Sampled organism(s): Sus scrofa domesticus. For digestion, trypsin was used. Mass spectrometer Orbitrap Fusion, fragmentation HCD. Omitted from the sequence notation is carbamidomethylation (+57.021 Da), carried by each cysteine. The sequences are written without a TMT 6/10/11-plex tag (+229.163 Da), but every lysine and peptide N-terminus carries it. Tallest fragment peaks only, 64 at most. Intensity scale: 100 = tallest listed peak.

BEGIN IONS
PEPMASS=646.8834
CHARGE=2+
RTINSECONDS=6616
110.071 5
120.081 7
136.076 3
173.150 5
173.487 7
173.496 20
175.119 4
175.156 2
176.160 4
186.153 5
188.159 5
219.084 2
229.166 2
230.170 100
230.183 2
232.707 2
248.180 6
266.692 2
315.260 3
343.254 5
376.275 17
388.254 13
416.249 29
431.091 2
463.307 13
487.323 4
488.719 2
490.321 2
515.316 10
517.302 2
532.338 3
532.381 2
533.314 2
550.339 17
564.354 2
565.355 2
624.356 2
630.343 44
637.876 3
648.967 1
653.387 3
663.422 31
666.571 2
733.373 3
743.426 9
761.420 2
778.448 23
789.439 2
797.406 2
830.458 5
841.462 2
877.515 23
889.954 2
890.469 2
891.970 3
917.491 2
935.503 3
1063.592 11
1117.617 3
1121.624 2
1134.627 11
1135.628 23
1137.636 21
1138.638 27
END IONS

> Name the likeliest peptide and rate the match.
WVDLSSK, 99%

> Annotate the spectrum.
230.170 is cleaved tag; 376.275 is y1; 388.254 is a1; 416.249 is b1; 463.307 is y2; 487.323 is a2; 515.316 is b2; 533.314 is y3-NH3; 550.339 is y3; 630.343 is b3; 637.876 is p-H2O^2; 663.422 is y4; 743.426 is b4; 761.420 is y5-NH3; 778.448 is y5; 830.458 is b5; 877.515 is y6; 917.491 is b6

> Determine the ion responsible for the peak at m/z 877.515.
The m/z 877.515 peak is y6, meaning the last 6 residues (VDLSSK), charge 1+.

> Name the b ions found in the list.
b1, b2, b3, b4, b5 and b6.

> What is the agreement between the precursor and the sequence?
Calc. m/z 646.8844, error -1.5 ppm.

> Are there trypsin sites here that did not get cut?
No.